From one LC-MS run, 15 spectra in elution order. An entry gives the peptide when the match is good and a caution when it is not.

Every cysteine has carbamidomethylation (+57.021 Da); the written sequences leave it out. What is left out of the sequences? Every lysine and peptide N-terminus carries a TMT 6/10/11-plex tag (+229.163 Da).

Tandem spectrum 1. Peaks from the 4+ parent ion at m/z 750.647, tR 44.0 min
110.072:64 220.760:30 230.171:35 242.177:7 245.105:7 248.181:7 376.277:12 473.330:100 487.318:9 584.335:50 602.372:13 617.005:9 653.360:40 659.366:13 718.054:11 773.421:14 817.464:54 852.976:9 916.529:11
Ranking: {"RES[Phospho]PPAGQKTPDSGHVSQEPK": "moderate", "RESPPAGQKT[Phospho]PDSGHVSQEPK": "very weak"}
The site of the modification is ambiguous.
Peak annotations, assuming the first:
  110.072 Imm-H
  230.171 tag ion
  376.277 y1
  473.330 y2
  487.318 a2
  584.335 b3-H3PO4
  602.372 y3
  773.421 y18^3
  817.464 y5
  852.976 b12-H3PO4^2
  916.529 y6

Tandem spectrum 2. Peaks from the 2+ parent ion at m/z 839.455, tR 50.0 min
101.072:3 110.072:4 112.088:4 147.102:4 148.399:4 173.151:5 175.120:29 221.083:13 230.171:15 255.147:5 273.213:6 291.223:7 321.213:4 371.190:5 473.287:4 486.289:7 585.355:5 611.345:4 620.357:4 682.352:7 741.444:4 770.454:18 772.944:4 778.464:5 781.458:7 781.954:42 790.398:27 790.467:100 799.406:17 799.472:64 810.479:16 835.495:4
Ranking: {"QQVRS[Phospho]PVTNIAR": "very strong"}
Matched intensity: 46%
Backbone bonds with an ion: 5 of 11
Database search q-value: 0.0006
Peak annotations:
  101.072 Imm-Q
  112.088 Imm-R-NH3
  175.120 y1
  230.171 tag ion
  473.287 y4
  486.289 b2
  585.355 b3
  611.345 b9-H3PO4^2
  770.454 y7
  790.467 parent-H3PO4^2
  810.479 b5-H3PO4

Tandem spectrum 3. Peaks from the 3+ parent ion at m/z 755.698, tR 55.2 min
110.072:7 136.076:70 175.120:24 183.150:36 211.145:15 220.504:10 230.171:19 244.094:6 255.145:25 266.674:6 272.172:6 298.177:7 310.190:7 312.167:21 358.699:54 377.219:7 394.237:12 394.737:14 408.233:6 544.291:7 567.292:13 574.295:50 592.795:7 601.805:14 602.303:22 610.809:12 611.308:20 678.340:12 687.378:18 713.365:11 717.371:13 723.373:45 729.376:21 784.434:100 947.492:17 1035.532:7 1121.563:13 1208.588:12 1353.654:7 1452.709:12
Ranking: {"SRSSS[Phospho]VGSSSSYPISSAGPR": "weak", "S[Phospho]RSSSVGSSSSYPISSAGPR": "very weak", "SRSS[Phospho]SVGSSSSYPISSAGPR": "very weak", "SRS[Phospho]SSVGSSSSYPISSAGPR": "very weak"}
The site of the modification is ambiguous.
Peak annotations, assuming the first:
  136.076 Imm-Y
  175.120 y1
  183.150 internal-PI-CO
  211.145 internal-PI
  230.171 tag ion
  255.145 y2-NH3
  272.172 y2
  298.177 internal-PIS
  312.167 y3-NH3
  358.699 b5-H3PO4^2
  408.233 b6-H3PO4^2
  567.292 b10-H3PO4^2
  574.295 y6
  610.809 b11-H3PO4^2
  687.378 y7
  784.434 y8
  947.492 y9
  1121.563 y11
  1208.588 y12

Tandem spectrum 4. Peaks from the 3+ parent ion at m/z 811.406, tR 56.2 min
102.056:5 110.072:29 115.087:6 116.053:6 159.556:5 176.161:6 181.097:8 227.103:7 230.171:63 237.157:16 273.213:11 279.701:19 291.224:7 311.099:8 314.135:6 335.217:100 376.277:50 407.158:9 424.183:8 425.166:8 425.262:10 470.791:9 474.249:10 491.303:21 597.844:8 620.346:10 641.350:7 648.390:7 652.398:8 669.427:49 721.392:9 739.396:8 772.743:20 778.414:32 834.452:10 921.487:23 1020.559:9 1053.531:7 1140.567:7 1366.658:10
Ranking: {"SRLT[Phospho]PTTPESSSTGTEDK": "strong"}
Matched intensity: 64%
Backbone bonds with an ion: 9 of 17
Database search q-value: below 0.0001
Peak annotations:
  102.056 Imm-E
  227.103 internal-PE
  230.171 tag ion
  237.157 b2^2
  314.135 internal-PES
  335.217 b4-H3PO4^2
  376.277 y1
  474.249 b6-H2O^2
  491.303 y2
  597.844 b9-H3PO4^2
  620.346 y3
  641.350 b10-H3PO4^2
  669.427 b4-H3PO4
  721.392 y4
  778.414 y5
  1053.531 y8
  1140.567 y9
  1366.658 y11

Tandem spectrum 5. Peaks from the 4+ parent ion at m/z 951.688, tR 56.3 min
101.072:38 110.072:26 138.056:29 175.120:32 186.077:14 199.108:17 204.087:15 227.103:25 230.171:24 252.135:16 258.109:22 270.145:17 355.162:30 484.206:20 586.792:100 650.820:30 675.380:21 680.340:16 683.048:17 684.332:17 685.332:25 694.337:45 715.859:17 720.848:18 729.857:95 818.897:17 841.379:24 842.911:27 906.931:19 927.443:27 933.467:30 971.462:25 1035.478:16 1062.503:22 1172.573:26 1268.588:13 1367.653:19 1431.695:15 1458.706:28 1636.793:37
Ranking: {"EQRGEEVDQSAPEQEQPATVS[Phospho]HEEEQASTIR": "strong"}
Matched intensity: 84%
Backbone bonds with an ion: 12 of 30
Peak annotations:
  101.072 Imm-Q
  110.072 Imm-H
  175.120 y1
  199.108 internal-PE-CO
  227.103 internal-PE
  230.171 tag ion
  252.135 internal-PAT-H2O
  258.109 internal-EQ
  270.145 internal-PAT
  355.162 internal-PEQ
  484.206 internal-PEQE
  586.792 b8^2
  650.820 b9^2
  675.380 y6
  684.332 y12-H3PO4^2
  685.332 b10-H2O^2
  694.337 b10^2
  720.848 b11-H2O^2
  729.857 b11^2
  818.897 y15-H3PO4^2
  842.911 b13^2
  906.931 b14^2
  933.467 y8
  971.462 b15^2
  1035.478 b16^2
  1062.503 y9
  1172.573 b8
  1268.588 y11-H3PO4
  1367.653 y12-H3PO4
  1458.706 b11
  1636.793 y15-H3PO4

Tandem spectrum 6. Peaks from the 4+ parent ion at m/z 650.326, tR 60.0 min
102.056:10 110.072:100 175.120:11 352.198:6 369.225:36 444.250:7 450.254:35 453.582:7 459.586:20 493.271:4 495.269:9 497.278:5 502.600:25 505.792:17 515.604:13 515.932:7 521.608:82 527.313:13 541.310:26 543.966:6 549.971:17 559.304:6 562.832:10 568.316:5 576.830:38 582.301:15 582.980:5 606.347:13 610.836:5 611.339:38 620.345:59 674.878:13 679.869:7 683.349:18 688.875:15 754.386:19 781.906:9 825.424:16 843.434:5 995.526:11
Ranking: {"YRPLHNAASHEGLAATSGS[Phospho]PPR": "strong"}
Matched intensity: 80%
Backbone bonds with an ion: 11 of 21
Peak annotations:
  102.056 Imm-E
  110.072 Imm-H
  175.120 y1
  352.198 y3-NH3
  369.225 y3
  459.586 b10^3
  495.269 y5-H3PO4
  497.278 b6-NH3^2
  502.600 b11^3
  505.792 b6^2
  521.608 b12^3
  541.310 b7^2
  559.304 b13^3
  568.316 b8-NH3^2
  576.830 b8^2
  582.301 y6-H3PO4
  582.980 b14^3
  611.339 b9-H2O^2
  620.345 b9^2
  679.869 b10-H2O^2
  683.349 y7-H3PO4
  688.875 b10^2
  754.386 y8-H3PO4
  781.906 b12^2
  825.424 y9-H3PO4
  995.526 y11-H3PO4

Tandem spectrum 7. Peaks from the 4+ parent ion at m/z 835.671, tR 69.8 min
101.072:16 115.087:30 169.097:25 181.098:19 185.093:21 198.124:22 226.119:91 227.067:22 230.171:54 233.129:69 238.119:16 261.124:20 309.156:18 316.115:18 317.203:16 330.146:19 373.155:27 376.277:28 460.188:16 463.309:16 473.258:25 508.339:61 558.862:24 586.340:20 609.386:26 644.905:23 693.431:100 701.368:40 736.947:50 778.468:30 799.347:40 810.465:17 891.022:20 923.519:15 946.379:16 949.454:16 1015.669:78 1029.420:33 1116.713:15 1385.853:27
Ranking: {"SSS[Phospho]LDM[Oxidation]TPYSTPQM[Oxidation]SPATTPANKK": "weak", "SS[Phospho]SLDM[Oxidation]TPYSTPQM[Oxidation]SPATTPANKK": "weak"}
The site of the modification is ambiguous.
Peak annotations, assuming the first:
  101.072 Imm-Q
  169.097 internal-PA
  185.093 internal-SP
  198.124 internal-PQ-CO
  226.119 internal-PQ
  230.171 tag ion
  233.129 internal-PY-CO
  261.124 internal-PY
  317.203 b1
  373.155 internal-PQM[Oxidation]
  376.277 y1
  460.188 internal-PQM[Oxidation]S
  473.258 b3-H3PO4
  508.339 y5^2
  558.862 y6^2
  586.340 b4-H3PO4
  609.386 y7^2
  644.905 y8^2
  693.431 y9^2
  701.368 b5-H3PO4
  736.947 y10^2
  778.468 y11-CH4SO^2
  799.347 b5
  810.465 y11^2
  946.379 b6
  949.454 b7-H3PO4
  1015.669 y5
  1029.420 b7-H2O
  1116.713 y6
  1385.853 y9

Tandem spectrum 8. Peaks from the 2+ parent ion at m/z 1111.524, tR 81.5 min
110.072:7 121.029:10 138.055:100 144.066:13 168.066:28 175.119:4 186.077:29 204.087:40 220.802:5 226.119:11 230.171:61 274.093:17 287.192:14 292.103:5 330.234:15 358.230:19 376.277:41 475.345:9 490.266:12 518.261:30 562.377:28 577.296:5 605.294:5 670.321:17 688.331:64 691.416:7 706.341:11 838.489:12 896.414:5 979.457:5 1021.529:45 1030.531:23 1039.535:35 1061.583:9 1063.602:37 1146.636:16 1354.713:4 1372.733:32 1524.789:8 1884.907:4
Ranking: {"GACST[Phospho]PEM[Oxidation]PQFESVK": "very strong"}
Matched intensity: 48%
Backbone bonds with an ion: 10 of 14
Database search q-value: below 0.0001
Peak annotations:
  230.171 tag ion
  287.192 b1
  330.234 a2
  358.230 b2
  376.277 y1
  475.345 y2
  490.266 a3
  518.261 b3
  562.377 y3
  577.296 a4
  605.294 b4
  688.331 b5-H3PO4
  691.416 y4
  838.489 y5
  1063.602 y7
  1146.636 y8-CH4SO
  1372.733 y10-CH4SO

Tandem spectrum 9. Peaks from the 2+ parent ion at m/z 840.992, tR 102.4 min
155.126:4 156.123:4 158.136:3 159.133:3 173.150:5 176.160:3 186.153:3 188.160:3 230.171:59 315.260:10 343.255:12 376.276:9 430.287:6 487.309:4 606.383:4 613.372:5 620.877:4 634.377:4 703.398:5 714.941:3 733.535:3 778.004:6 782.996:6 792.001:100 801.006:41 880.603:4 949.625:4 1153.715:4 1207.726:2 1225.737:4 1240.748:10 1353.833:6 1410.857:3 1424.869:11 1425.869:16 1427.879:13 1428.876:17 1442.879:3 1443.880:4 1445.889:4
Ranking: {"LSGFS[Phospho]FKK": "very strong"}
Matched intensity: 59%
Backbone bonds with an ion: 7 of 7
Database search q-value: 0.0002
Peak annotations:
  230.171 tag ion
  315.260 a1
  343.255 b1
  376.276 y1
  430.287 b2
  487.309 b3
  606.383 a4
  620.877 y7-H3PO4^2
  634.377 b4
  703.398 b5-H3PO4
  733.535 y2
  792.001 parent-H3PO4^2
  880.603 y3
  949.625 y4-H3PO4
  1153.715 y6-H3PO4
  1207.726 b7-H3PO4
  1240.748 y7-H3PO4

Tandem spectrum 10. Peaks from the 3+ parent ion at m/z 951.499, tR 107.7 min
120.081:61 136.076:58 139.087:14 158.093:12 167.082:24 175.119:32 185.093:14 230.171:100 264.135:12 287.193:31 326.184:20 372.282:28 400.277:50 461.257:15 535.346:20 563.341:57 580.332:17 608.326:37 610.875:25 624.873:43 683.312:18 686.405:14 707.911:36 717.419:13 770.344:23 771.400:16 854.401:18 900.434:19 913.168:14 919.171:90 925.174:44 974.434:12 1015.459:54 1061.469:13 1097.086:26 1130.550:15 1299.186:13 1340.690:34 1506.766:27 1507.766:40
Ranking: {"GLYPGSSKPS[Phospho]PIYISSYSSPAR": "strong"}
Matched intensity: 57%
Backbone bonds with an ion: 9 of 21
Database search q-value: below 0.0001
Peak annotations:
  136.076 Imm-Y
  158.093 y1-NH3
  167.082 internal-SP-H2O
  175.119 y1
  185.093 internal-SP
  230.171 tag ion
  287.193 b1
  326.184 y3-NH3
  372.282 a2
  400.277 b2
  535.346 a3
  563.341 b3
  624.873 b8^2
  686.405 internal-PGSSK
  707.911 b10-H3PO4^2
  717.419 b5
  854.401 y8
  1130.550 y10
  1340.690 y12
  1506.766 y14-H3PO4
  1507.766 y14-H3PO4 M+1

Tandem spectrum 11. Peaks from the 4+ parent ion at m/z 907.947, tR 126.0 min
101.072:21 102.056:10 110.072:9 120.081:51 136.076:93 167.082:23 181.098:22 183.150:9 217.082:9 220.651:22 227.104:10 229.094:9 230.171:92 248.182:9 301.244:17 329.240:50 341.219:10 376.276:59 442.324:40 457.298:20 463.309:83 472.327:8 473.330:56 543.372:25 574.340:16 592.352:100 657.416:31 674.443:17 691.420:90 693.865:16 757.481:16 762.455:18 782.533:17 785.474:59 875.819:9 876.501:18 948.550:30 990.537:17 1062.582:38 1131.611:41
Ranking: {"VITNQYNS[Phospho]PTGLYSSENISNFNNAVESK": "strong"}
Matched intensity: 78%
Backbone bonds with an ion: 13 of 27
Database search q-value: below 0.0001
Peak annotations:
  101.072 Imm-Q
  102.056 Imm-E
  120.081 Imm-F
  136.076 Imm-Y
  217.082 internal-SE
  229.094 internal-NN
  230.171 tag ion
  301.244 a1
  329.240 b1
  376.276 y1
  442.324 b2
  463.309 y2
  543.372 b3
  574.340 y3-H2O
  592.352 y3
  657.416 b4
  691.420 y4
  757.481 a5
  762.455 y5
  785.474 b5
  876.501 y6
  990.537 y7
  1062.582 b7
  1131.611 b8-H3PO4

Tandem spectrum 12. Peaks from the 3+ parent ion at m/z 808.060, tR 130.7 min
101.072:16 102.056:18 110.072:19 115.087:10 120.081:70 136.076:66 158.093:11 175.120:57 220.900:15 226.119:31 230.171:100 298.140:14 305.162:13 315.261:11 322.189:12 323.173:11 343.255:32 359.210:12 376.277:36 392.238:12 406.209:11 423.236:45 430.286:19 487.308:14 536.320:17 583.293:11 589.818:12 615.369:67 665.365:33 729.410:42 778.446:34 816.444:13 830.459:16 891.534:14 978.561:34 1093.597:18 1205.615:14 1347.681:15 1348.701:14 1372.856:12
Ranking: {"LSGQNTM[Oxidation]GS[Phospho]QDSLLEITFR": "very strong"}
Matched intensity: 70%
Backbone bonds with an ion: 15 of 18
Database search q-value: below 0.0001
Peak annotations:
  101.072 Imm-Q
  102.056 Imm-E
  120.081 Imm-F
  158.093 y1-NH3
  175.120 y1
  230.171 tag ion
  305.162 y2-NH3
  315.261 a1
  322.189 y2
  343.255 b1
  406.209 y3-NH3
  423.236 y3
  430.286 b2
  487.308 b3
  536.320 y4
  615.369 b4
  665.365 y5
  729.410 b5
  778.446 y6
  830.459 b6
  891.534 y7
  978.561 y8
  1093.597 y9
  1347.681 y12-H3PO4

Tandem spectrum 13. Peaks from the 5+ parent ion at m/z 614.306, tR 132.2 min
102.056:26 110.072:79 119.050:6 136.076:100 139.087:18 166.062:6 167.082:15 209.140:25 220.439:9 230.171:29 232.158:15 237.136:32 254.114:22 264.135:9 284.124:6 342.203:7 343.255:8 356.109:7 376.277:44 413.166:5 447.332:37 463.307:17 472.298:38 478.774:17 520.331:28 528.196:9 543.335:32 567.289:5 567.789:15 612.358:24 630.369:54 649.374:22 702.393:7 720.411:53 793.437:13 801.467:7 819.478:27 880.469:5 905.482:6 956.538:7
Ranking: {"LEASYSDS[Phospho]PPGEEDLLVHVAEGSK": "strong"}
Matched intensity: 82%
Backbone bonds with an ion: 13 of 23
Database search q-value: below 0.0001
Peak annotations:
  102.056 Imm-E
  110.072 Imm-H
  136.076 Imm-Y
  209.140 internal-VH-CO
  230.171 tag ion
  232.158 y2^2
  237.136 internal-VH
  284.124 internal-PGE
  342.203 internal-DLL
  343.255 b1
  376.277 y1
  413.166 internal-PGEE
  463.307 y2
  472.298 b2
  478.774 y7^2
  520.331 y3
  528.196 internal-PGEED
  543.335 b3
  612.358 b4-H2O
  630.369 b4
  649.374 y4
  720.411 y5
  793.437 b5
  801.467 y6-H2O
  819.478 y6
  880.469 b6
  956.538 y7

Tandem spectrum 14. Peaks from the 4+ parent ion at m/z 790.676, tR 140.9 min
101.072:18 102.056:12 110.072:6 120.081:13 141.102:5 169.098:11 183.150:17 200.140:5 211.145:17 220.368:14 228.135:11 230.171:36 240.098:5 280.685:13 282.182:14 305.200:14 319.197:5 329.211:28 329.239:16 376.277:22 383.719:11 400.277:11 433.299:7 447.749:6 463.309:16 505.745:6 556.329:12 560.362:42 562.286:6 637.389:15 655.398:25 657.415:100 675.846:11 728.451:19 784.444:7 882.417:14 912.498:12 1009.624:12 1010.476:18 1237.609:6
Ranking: {"VAS[Phospho]SVEQLNIIEDEVSQPLAAPPSK": "weak", "VASS[Phospho]VEQLNIIEDEVSQPLAAPPSK": "weak"}
The site of the modification is ambiguous.
Peak annotations, assuming the first:
  101.072 Imm-Q
  102.056 Imm-E
  141.102 internal-AP-CO
  169.098 internal-AP
  183.150 internal-PL-CO
  200.140 internal-LN-CO
  211.145 internal-PL
  228.135 internal-LN
  230.171 tag ion
  280.685 y3^2
  282.182 internal-PLA
  329.211 y4^2
  329.239 b1
  376.277 y1
  400.277 b2
  463.309 y2
  556.329 b4-H3PO4
  560.362 y3
  655.398 b5-H3PO4
  657.415 y4
  728.451 y5
  882.417 b6
  912.498 b7-H3PO4
  1009.624 y8
  1010.476 b7
  1237.609 b9

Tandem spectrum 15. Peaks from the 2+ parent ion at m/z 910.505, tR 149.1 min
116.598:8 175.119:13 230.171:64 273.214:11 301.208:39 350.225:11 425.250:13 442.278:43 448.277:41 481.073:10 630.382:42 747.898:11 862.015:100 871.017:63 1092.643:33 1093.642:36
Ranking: {"AFLS[Phospho]PPTLLEGPLR": "strong"}
Matched intensity: 62%
Backbone bonds with an ion: 5 of 13
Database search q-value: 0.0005
Peak annotations:
  175.119 y1
  230.171 tag ion
  273.214 a1
  301.208 b1
  425.250 y4-NH3
  442.278 y4
  448.277 b2
  630.382 b4-H3PO4
  1092.643 y10
  1093.642 y10 M+1

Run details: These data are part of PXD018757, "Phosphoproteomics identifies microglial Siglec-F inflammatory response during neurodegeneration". Source organism: Mus musculus. The sample: method: TMT labelled, phosphopeptide enrichment, LC-MS/MS. The peptides come from proteins digested with trypsin. Fragmentation = HCD.